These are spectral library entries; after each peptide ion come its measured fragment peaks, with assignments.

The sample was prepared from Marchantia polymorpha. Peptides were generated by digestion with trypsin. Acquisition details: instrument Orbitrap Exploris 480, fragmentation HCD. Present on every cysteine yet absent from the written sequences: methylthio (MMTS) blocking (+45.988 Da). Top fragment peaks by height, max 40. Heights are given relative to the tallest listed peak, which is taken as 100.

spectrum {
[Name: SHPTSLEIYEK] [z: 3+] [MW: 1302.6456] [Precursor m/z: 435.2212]
120.081	22
129.102	37 y1-H2O
130.086	26 y1-NH3
136.075	64 imm. Y
147.112	54 y1
171.113	10 internal-PT-CO
173.128	56 internal-SL-CO
175.119	15
197.128	12
199.107	10 internal-PT
201.123	15 internal-SL
208.071	13
215.139	17 internal-LE-CO
225.098	100 b2
240.134	13
243.132	13 internal-LE
246.121	9
249.159	19
258.144	48 y2-H2O
265.118	16 internal-YE-CO
268.128	25
276.155	39 y2
285.134	19
293.113	16 internal-YE
345.224	12
423.196	10 b4
439.218	72 y3
474.208	26
492.219	40 b5-H2O
503.291	14
510.229	32 b5
528.264	11 internal-PTSLE
552.302	34 y4
605.302	22 b6-H2O
623.311	10 b6
663.332	23 y5-H2O
681.343	26 y5
752.355	14 b7
800.387	11
818.397	22
}
Estimated confidence: very high